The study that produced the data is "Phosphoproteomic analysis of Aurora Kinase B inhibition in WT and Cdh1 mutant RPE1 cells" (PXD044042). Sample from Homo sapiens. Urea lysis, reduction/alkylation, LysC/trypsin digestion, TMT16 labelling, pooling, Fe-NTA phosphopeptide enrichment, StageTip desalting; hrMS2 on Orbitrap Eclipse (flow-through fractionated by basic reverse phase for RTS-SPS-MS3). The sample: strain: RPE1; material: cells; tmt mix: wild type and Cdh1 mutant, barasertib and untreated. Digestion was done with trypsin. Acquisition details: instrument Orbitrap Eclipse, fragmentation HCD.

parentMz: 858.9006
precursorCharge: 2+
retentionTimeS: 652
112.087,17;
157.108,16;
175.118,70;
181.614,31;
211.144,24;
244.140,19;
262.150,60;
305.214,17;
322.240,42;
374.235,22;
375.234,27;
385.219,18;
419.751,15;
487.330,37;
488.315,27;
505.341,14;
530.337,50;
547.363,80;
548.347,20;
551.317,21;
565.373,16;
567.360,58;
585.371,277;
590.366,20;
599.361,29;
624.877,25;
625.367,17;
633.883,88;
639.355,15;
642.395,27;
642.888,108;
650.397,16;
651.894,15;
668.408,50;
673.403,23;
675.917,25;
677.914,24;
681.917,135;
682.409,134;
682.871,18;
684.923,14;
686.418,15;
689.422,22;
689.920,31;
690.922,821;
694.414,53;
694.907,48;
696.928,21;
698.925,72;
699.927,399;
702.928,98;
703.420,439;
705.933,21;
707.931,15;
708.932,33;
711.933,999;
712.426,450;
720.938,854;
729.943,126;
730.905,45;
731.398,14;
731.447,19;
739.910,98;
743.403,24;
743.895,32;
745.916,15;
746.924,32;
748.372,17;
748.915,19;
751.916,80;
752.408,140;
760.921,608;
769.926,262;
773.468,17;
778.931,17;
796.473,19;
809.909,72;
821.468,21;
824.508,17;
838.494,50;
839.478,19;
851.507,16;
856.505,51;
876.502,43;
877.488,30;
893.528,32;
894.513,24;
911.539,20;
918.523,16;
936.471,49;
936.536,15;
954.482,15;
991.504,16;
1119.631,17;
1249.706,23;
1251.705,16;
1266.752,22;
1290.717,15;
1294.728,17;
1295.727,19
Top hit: [+304.2071]-S[+79.9663]RS[+79.9663]RT[+79.9663]PLISR - strong, 90%
Modified residues: a TMTpro tag on the N-terminus, phosphorylation on S1, phosphorylation on S3 and phosphorylation on T5 | Chemical formula: C56[13C]7H117N20[15N]2O27P3 | Theoretical neutral mass: 1715.7847 Da | Mass error: +1.1 ppm | Bond coverage: 5 of 9 | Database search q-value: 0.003 | Protein: Serine/arginine repetitive matrix protein 2 (SRRM2, Q9UQ35) | Organism: Homo sapiens | Order not fixed by the main ion series: S1-T5
Peak identities:
112.09	Imm-R-NH3
157.11	y1-H2O
175.12	y1
244.14	y2-H2O
262.15	y2
305.21	intact tag
375.23	y3
488.32	y4
530.34	b2-H3PO4
567.36	y5-H2O
585.37	y5
668.41	y6-H3PO4
748.37	y6-H2O
809.91	p-H3PO4++
824.51	y7-H3PO4
991.50	y8-H3PO4